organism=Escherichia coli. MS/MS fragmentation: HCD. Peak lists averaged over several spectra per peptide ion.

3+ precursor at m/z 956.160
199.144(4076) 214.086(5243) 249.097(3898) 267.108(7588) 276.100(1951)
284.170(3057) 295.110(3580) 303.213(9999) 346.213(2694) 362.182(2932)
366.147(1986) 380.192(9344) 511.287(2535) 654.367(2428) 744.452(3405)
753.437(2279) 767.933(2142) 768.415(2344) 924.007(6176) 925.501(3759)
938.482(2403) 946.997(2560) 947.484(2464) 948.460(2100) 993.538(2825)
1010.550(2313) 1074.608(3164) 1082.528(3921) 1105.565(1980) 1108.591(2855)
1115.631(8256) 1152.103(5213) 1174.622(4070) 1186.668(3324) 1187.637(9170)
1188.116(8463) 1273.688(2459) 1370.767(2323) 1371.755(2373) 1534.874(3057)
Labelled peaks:
  284.170 y(2)
  744.452 y(6)
  1174.622 y(10)
  1273.688 y(11)
  993.538 y(18)^2
  1108.591 y(20)^2
  1152.103 y(21)^2
  1187.637 y(22)^2
  199.144 b(2)
  346.213 b(3)
  366.147 internal FM[Oxidation]A
Peptide: VVFM[Oxidation]ASTEGGVEIEKVAEETPHLIHK, highly likely
Monoisotopic mass: 2865.4582 Da; Intensity explained: 27%; Cleavages seen: 10 of 25; Protein: Succinate--CoA ligase [ADP-forming] subunit beta (sucC, P0A836); Residues: 121-146; Protein's organism: Escherichia coli; Order not fixed by the main ion series: T7-E8, G9-K15, A17-T20, P21-I24, H25-K26